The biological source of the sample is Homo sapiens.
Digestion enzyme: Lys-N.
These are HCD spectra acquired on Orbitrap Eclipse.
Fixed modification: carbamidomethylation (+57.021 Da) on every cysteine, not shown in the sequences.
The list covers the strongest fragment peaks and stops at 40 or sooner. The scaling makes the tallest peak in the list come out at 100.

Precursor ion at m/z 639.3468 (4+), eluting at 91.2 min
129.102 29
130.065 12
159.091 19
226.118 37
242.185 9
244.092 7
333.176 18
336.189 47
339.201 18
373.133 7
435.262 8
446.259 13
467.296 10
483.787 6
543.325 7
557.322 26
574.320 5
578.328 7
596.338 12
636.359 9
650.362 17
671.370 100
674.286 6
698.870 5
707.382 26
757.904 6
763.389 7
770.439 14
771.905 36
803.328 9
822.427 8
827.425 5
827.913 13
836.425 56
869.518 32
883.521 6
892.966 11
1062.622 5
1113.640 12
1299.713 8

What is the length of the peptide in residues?
Residue count: 22.

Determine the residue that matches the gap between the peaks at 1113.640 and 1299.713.
The two peaks differ by 186.073; this matches tryptophan (W), residue mass 186.079.

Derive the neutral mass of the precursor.
It is 2553.358 Da, since (m/z − 1.00728) × 4 gives that value.

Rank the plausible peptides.
#1 KDTIARALPFWNEEIVPQIKEG (confidence 99%)

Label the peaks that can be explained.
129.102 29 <?>
130.065 12 <?>
159.091 19 <immonium W>
226.118 37 <b2-H2O>
242.185 9 <int(IK)>
244.092 7 <int(NE)>
333.176 18 <y3>
336.189 47 <y6^2+>
339.201 18 <int(PQI)>
373.133 7 <int(NEE)>
435.262 8 <b8^2+>
446.259 13 <y4>
467.296 10 <int(PQIK)>
483.787 6 <b9^2+>
543.325 7 <?>
557.322 26 <b10^2+>
574.320 5 <y5>
578.328 7 <?>
596.338 12 <int(PQIKE)>
636.359 9 <?>
650.362 17 <b11^2+>
671.370 100 <y6>
674.286 6 <int(PFWNE)>
698.870 5 <b12-NH3^2+>
707.382 26 <b12^2+>
757.904 6 <?>
763.389 7 <b13-NH3^2+>
770.439 14 <y7>
771.905 36 <b13^2+>
803.328 9 <int(PFWNEE)>
822.427 8 <?>
827.425 5 <b14-H2O^2+>
827.913 13 <b14-NH3^2+>
836.425 56 <b14^2+>
869.518 32 <b8>
883.521 6 <y8>
892.966 11 <b15^2+>
1062.622 5 <?>
1113.640 12 <b10>
1299.713 8 <b11>